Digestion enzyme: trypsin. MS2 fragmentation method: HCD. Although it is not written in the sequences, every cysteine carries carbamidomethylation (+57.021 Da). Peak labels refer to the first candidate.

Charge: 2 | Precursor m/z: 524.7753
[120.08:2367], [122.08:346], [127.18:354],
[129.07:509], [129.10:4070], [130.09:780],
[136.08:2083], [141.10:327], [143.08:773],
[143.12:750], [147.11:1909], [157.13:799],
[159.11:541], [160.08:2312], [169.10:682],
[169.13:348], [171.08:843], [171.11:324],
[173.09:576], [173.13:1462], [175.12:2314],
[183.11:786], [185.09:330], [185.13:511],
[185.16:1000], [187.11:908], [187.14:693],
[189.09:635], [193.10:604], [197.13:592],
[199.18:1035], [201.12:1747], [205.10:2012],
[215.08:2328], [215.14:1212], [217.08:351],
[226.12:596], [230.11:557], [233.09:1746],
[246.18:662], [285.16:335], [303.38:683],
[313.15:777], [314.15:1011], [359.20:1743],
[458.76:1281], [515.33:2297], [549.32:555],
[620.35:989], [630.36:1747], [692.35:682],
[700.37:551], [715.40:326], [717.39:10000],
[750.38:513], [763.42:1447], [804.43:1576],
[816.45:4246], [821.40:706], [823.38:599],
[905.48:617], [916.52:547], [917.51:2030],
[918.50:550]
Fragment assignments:
* 717.39 = y6
* 816.45 = y7
* 215.08 = b2-H2O
* 175.12 = y1
* 515.33 = y4
* 917.51 = y8
* 205.10 = a2
* 201.12 = int TV
* 630.36 = y5
* 233.09 = b2
* 359.20 = y6++
* 173.13 = int TV-CO
* 314.15 = b3-H2O
* 187.11 = int VS
* 183.11 = int TV-H2O
* 169.10 = int VS-H2O
* 700.37 = y6-NH3
* 159.11 = int VS-CO
Likeliest peptide: MTVSDNILR 99%
Precursor error: -2.1 ppm
Matched intensity: 49%
Bonds covered: 6 of 8
Neutral mass: 1047.536 Da
Order taken from the database: N6-L8